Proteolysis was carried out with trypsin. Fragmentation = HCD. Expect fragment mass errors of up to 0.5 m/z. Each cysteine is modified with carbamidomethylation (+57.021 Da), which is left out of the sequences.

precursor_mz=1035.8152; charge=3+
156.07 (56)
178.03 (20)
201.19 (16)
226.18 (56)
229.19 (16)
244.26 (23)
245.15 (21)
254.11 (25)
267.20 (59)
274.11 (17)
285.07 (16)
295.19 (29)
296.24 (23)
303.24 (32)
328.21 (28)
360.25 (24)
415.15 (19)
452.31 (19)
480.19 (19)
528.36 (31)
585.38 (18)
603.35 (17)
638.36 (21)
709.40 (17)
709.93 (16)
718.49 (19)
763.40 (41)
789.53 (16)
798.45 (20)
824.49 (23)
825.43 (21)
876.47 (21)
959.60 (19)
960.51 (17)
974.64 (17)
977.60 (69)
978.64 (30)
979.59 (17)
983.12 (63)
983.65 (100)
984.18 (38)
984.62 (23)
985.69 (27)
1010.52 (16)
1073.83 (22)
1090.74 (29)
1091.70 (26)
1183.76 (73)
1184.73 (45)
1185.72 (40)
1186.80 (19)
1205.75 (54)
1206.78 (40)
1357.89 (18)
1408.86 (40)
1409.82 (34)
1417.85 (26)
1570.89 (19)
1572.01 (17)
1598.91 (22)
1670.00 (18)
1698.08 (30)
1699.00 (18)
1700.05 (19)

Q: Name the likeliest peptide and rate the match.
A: RPCFSDLTLDETYVPKPFDGESFTFH (0.99)

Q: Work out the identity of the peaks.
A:
  156.07 y1
  226.18 a2
  254.11 b2
  303.24 y2
  603.35 b10^2+
  638.36 y5
  718.49 b12^2+
  763.40 b6
  824.49 y7
  876.47 b7
  959.60 b8-18
  977.60 b8
  978.64 b8 isotope
  1010.52 b17^2+
  1090.74 b9
  1183.76 y10
  1184.73 y10 isotope
  1205.75 b10
  1206.78 b10 isotope
  1408.86 y12
  1409.82 y12 isotope
  1417.85 b12-18 or y24-18^2+
  1598.91 b13
  1698.08 b14
  1699.00 b14 isotope

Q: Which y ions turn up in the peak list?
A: y1, y2, y5, y7, y10 and y12.

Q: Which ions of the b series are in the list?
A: b2, b6, b7, b8, b9, b10, b12, b13, b14 and b17.

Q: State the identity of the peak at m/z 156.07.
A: The ion observed at m/z 156.07 is y1. It represents the last residue (H), charge 1+.